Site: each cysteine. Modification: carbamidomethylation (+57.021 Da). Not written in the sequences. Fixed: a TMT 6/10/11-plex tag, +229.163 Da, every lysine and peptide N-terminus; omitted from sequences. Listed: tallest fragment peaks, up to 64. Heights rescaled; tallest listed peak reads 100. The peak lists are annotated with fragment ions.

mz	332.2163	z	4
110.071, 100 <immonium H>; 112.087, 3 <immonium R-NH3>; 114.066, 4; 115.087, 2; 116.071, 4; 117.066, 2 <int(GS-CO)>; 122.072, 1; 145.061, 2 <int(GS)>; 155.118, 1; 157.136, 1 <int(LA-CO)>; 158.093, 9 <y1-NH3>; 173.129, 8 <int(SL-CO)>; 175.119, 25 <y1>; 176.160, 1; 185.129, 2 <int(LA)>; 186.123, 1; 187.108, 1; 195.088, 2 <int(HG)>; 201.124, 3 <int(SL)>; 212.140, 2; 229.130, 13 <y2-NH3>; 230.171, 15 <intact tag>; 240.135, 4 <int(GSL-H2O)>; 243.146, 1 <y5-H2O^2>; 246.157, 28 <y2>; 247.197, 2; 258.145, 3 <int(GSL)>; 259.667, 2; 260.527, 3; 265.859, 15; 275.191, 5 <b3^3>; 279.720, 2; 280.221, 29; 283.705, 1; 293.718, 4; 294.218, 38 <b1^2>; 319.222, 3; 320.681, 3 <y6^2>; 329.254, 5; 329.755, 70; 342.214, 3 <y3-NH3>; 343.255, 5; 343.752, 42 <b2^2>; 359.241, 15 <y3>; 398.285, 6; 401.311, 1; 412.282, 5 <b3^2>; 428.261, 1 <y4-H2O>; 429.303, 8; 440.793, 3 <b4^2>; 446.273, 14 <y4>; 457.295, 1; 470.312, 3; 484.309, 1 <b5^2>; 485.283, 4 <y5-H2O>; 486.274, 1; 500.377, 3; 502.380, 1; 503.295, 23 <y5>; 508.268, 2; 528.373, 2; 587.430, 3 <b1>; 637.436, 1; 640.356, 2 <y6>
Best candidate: KVHGSLAR - firm
Precursor mass error: +1.2 ppm
Matched intensity: 67%
Backbone bonds with an ion: 7 of 7
Source protein: Ubiquitin-like FUBI-ribosomal protein eS30 fusion protein (Fau, P62862)
Taxon: Mus musculus
Peptide ends: one end was not made by the enzyme

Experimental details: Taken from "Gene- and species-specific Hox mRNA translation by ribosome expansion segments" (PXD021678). Taxonomy: Mus musculus. Conditions of this sample: strain: C3H/10T1/2; material: cell lysate; extract: 4xS1m aptamer RNA pulldown, RNase A eluate. Proteins were digested with trypsin. Instrument and fragmentation method: LTQ Orbitrap Elite, HCD.